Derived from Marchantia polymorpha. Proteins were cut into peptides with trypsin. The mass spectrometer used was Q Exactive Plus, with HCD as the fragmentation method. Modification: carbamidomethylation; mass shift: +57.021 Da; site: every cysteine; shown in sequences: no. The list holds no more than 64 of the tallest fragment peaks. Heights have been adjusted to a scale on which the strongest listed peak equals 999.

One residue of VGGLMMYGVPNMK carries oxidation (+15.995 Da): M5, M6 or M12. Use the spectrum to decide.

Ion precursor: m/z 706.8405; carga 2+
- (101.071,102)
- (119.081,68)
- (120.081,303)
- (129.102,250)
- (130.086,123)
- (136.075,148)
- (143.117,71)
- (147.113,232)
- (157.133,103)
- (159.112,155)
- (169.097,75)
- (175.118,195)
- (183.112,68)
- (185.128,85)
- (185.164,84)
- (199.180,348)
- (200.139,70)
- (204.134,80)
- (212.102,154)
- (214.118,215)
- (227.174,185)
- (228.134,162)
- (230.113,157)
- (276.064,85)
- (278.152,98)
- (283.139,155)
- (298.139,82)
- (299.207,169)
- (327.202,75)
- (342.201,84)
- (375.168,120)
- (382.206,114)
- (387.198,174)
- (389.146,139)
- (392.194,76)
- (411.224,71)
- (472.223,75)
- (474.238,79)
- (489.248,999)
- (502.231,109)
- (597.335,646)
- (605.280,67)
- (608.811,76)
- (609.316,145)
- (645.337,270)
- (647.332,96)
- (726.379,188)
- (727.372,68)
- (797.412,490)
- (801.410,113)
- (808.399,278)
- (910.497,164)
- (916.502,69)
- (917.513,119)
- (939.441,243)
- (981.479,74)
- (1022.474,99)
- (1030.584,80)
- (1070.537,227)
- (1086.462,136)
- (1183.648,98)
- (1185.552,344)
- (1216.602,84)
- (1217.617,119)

Assigned site M5: VGGLM[Oxidation]MYGVPNMK. The evidence from b(5) at 474.238 and y(8) at 939.441 fits M5 and not M6. With the modification on M5 there is a fit to y(4) at 489.248, y(6) at 645.337 and y(7) at 808.399; with it on M12 there is not.

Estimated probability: 99%
Peak identities: {"y(4)": 489.248, "y(7)": 808.399, "y(6)": 645.337, "a(2)": 129.102, "y(8)": 939.441, "y(1)": 147.113, "b(3)": 214.118, "a(4)": 299.207, "int GGL": 228.134, "imm Y": 136.075, "y(1)-NH3": 130.086, "y(3)-NH3": 375.168, "y(9)-CH4SO": 1022.474, "y(2)": 278.152, "b(5)": 474.238, "y(3)": 392.194, "y(4)-NH3": 472.223, "b(4)": 327.202, "b(6)": 605.280}